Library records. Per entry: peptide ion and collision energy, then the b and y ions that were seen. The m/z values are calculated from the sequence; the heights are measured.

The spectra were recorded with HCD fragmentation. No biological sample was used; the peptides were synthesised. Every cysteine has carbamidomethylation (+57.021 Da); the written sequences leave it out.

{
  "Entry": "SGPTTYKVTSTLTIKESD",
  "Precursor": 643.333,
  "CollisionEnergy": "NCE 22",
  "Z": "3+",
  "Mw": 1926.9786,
  "masses": [134.0448, 145.0608, 221.0768, 242.1135, 343.1612, 346.6767, 350.1194, 368.1872, 403.2187, 417.7214, 444.2089, 453.7426, 468.2453, 478.2144, 497.2586, 511.7613, 547.7824, 562.2852, 591.2985, 597.3167, 607.2722, 618.8271, 661.3641, 669.3510, 692.3461, 735.3672, 742.8958, 793.4196, 805.4302, 834.4356, 843.9434, 854.4618, 892.4698, 897.9778, 906.4778, 935.4833, 993.5099, 1022.5153, 1094.5576, 1123.5630, 1236.6471],
  "heights": [14, 4, 8, 2, 5, 8, 2, 1, 12, 2, 4, 5, 10, 22, 5, 8, 3, 10, 37, 3, 7, 13, 5, 13, 100, 4, 13, 15, 23, 8, 8, 8, 6, 9, 7, 9, 9, 5, 2, 9, 2],
  "ann": ["y(1)+", "b(2)+", "y(2)+", "b(3)+", "b(4)+", "y(6)++", "y(3)+", "b(7)++", "y(7)++", "b(8)++", "b(5)+", "y(8)++", "b(9)++", "y(4)+", "y(9)++", "b(10)++", "y(10)++", "b(11)++", "y(5)+", "y(11)++", "b(6)+", "b(12)++", "y(12)++", "b(13)++", "y(6)+", "b(7)+", "y(13)++", "y(14)++", "y(7)+", "b(8)+", "y(15)++", "b(16)++", "y(16)++", "b(17)++", "y(8)+", "b(9)+", "y(9)+", "b(10)+", "y(10)+", "b(11)+", "b(12)+"]
}

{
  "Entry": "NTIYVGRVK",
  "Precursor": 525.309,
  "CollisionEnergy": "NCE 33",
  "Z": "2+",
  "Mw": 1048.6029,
  "masses": [147.1128, 216.0979, 329.1819, 417.7634, 459.3038, 468.2873, 558.3722, 721.4355, 834.5196],
  "heights": [10, 31, 7, 6, 19, 4, 24, 100, 37],
  "ann": ["y(1)+", "b(2)+", "b(3)+", "y(7)++", "y(4)+", "y(8)++", "y(5)+", "y(6)+", "y(7)+"]
}

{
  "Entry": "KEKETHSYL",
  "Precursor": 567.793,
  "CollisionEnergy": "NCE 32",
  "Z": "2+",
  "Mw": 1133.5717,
  "masses": [132.1019, 295.1652, 377.1981, 420.7141, 502.2458, 519.2562, 749.3464, 753.3890, 840.4210, 877.4414, 1006.4840],
  "heights": [26, 53, 29, 96, 100, 28, 23, 51, 53, 68, 66],
  "ann": ["y(1)+", "y(2)+", "b(6)++", "b(7)++", "b(8)++", "y(4)+", "y(6)+", "b(6)+", "b(7)+", "y(7)+", "y(8)+"]
}

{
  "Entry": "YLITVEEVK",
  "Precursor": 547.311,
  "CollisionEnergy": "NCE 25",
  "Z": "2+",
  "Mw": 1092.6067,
  "masses": [147.1128, 246.1812, 277.1547, 352.6949, 375.2238, 390.2387, 409.2369, 465.7790, 491.2864, 504.2664, 590.3548, 603.3348, 704.3825, 719.3974, 817.4666, 848.4400, 930.5506],
  "heights": [2, 3, 58, 1, 2, 5, 7, 1, 2, 5, 1, 10, 52, 1, 100, 1, 9],
  "ann": ["y(1)+", "y(2)+", "b(2)+", "y(6)++", "y(3)+", "b(3)+", "y(7)++", "y(8)++", "b(4)+", "y(4)+", "b(5)+", "y(5)+", "y(6)+", "b(6)+", "y(7)+", "b(7)+", "y(8)+"]
}

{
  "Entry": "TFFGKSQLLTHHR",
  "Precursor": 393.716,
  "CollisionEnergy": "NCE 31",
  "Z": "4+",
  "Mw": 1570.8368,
  "masses": [156.5926, 175.1190, 225.1220, 249.1234, 275.6459, 312.1779, 331.1859, 332.1879, 373.8842, 388.7299, 392.8914, 441.9142, 449.2368, 452.7592, 490.9370, 496.2752, 550.2845, 560.3227, 588.8334, 662.3677, 663.3685, 776.4526, 904.5112, 991.5432],
  "heights": [4, 59, 18, 15, 13, 40, 3, 9, 8, 8, 19, 32, 56, 3, 3, 48, 100, 14, 50, 18, 44, 25, 5, 13],
  "ann": ["y(2)++", "y(1)+", "y(3)++", "b(2)+", "y(4)++", "y(2)+", "y(8)+++", "y(5)++", "y(9)+++", "y(6)++", "y(10)+++", "y(11)+++", "y(3)+", "y(7)++", "y(12)+++", "y(8)++", "y(4)+", "y(9)++", "y(10)++", "y(11)++", "y(5)+", "y(6)+", "y(7)+", "y(8)+"]
}

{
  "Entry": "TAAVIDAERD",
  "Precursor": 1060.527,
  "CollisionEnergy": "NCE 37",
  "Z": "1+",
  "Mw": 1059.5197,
  "masses": [173.0921, 244.1292, 290.1459, 343.1976, 419.1885, 456.2816, 490.2256, 571.3086, 605.2526, 718.3366, 927.4894, 959.4792],
  "heights": [44, 100, 28, 39, 5, 3, 100, 2, 7, 5, 7, 3],
  "ann": ["b(2)+", "b(3)+", "y(2)+", "b(4)+", "y(3)+", "b(5)+", "y(4)+", "b(6)+", "y(5)+", "y(6)+", "b(9)+", "y(9)+"]
}